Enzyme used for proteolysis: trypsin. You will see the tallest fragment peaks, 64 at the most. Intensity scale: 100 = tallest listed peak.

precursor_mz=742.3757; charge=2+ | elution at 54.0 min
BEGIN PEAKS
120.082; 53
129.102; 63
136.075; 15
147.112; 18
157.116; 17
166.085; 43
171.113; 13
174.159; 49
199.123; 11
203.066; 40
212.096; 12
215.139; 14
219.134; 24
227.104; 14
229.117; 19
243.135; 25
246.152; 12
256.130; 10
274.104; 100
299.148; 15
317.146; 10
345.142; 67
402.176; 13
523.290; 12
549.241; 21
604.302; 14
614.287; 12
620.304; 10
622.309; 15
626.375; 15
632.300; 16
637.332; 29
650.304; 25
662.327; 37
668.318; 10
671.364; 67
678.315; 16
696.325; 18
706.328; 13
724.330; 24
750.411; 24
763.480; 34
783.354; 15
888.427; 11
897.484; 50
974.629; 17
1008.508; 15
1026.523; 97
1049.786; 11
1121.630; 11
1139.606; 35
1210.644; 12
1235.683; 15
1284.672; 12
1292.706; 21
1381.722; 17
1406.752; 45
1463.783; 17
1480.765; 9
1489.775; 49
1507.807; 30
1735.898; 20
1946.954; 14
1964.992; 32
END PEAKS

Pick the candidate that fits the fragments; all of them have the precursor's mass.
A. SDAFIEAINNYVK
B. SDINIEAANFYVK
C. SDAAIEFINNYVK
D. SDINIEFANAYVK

Result: C, SDAAIEFINNYVK.

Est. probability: 99%
Ions assigned:
| m/z | ion |
|---|---|
| 147.112 | y1 +K |
| 523.290 | y4 +NYV |
| 637.332 | y5 +N |
| 750.411 | y6 +I |
| 897.484 | y7 +F |
| 1026.523 | y8 +E |
| 1139.606 | y9 +I |
| 1210.644 | y10 +A |
| 203.066 | b2 +SD |
| 274.104 | b3 +A |
| 345.142 | b4 +A |
| 129.102 | y1-H2O |
| 620.304 | y5-NH3 |
| 1008.508 | y8-H2O |
| 317.146 | a4 |
| 120.082 | imm. F |
| 136.075 | imm. Y |